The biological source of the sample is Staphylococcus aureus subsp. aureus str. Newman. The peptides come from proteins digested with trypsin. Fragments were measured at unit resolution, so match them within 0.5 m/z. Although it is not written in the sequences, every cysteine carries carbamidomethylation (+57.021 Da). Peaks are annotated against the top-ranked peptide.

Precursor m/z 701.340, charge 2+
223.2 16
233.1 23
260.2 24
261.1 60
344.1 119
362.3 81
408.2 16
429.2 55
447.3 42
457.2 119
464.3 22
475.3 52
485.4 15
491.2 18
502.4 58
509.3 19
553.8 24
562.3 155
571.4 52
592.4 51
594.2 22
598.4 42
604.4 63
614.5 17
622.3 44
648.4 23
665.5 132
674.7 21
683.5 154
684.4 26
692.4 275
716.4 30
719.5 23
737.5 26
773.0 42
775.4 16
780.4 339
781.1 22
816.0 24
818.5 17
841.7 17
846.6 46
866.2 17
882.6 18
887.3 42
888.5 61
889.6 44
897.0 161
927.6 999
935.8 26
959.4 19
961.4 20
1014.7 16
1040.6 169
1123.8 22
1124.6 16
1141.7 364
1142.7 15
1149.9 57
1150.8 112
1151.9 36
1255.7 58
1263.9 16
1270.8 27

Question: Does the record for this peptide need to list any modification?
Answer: Nope.

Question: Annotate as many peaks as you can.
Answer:
260.2	y(2)
502.4	y(4)
665.5	y(5)
780.4	y(6)
927.6	y(7)
464.3	y(7)²⁺
1040.6	y(8)
1141.7	y(9)
571.4	y(9)²⁺
1270.8	y(10)
261.1	b(2)
362.3	b(3)
475.3	b(4)
622.3	b(5)
737.5	b(6)
1255.7	b(10)
648.4	y(5)-NH3
1123.8	y(9)-H2O
562.3	y(9)-H2O²⁺
344.1	b(3)-H2O
457.2	b(4)-H2O
604.4	b(5)-H2O
719.5	b(6)-H2O
447.3	a(4)
692.4	prec-H2O²⁺

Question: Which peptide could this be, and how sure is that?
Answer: METIFDYNQIK
Confidence: near certain, 99%
Not ruled out: n/a